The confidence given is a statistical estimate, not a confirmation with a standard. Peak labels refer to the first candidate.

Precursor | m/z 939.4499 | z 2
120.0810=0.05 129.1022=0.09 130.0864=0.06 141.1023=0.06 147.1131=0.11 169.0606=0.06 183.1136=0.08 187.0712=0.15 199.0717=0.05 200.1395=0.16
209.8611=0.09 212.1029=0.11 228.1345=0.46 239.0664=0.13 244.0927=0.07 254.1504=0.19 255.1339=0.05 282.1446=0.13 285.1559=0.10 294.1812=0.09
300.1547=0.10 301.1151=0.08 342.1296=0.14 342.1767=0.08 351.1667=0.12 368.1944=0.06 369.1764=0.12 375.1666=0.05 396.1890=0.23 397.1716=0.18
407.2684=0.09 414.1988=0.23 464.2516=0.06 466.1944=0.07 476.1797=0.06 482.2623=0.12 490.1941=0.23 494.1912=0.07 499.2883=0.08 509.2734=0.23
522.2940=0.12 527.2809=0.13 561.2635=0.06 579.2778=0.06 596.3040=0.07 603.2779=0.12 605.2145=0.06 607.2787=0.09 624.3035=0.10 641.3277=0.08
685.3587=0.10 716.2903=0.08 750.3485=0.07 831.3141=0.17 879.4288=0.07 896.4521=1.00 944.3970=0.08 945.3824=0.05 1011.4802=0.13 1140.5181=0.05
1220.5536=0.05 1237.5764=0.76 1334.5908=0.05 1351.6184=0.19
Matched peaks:
mz,ion
120.0810,immonium F
129.1022,y1-H2O
130.0864,y1-NH3
147.1131,y1
169.0606,b2-H2O
187.0712,b2
200.1395,internal IN-CO
212.1029,internal NP
228.1345,internal IN
282.1446,b3-H2O
285.1559,internal GIN
294.1812,y2
300.1547,b3
342.1296,internal PED
342.1767,internal NLN
375.1666,internal PNY
396.1890,b4-H2O
397.1716,b4-NH3
407.2684,y3
414.1988,b4
490.1941,internal DPNY
499.2883,a5
509.2734,b5-H2O
522.2940,y4
527.2809,b5
603.2779,internal PNYDL
624.3035,b6-NH3
641.3277,b6
685.3587,y5
716.2903,internal PEDPNY
750.3485,internal PNYDLF
879.4288,y7-NH3
896.4521,y7
1011.4802,y8
1140.5181,y9
1220.5536,y10-NH3
1237.5764,y10
1334.5908,y11-NH3
1351.6184,y11
Sequences that fit:
* EGINLNPEDPNYDLFK (very high, 99%)
Formula: C84H124N20O29
Monoisotopic mass: 1876.8843 Da
Matched intensity: 75%
Bonds covered: 13 of 15
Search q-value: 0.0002
Species: Clostridioides difficile
Observed mass: 1876.885 Da

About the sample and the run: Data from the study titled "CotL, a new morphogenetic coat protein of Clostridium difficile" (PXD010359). Sampled organism(s): Clostridioides difficile 630. Conditions of this sample: strain: 630; material: spores; extract: total spore proteins, urea 8 M. The proteins had been digested by trypsin. Spectra from Q Exactive HF, fragmentation method HCD.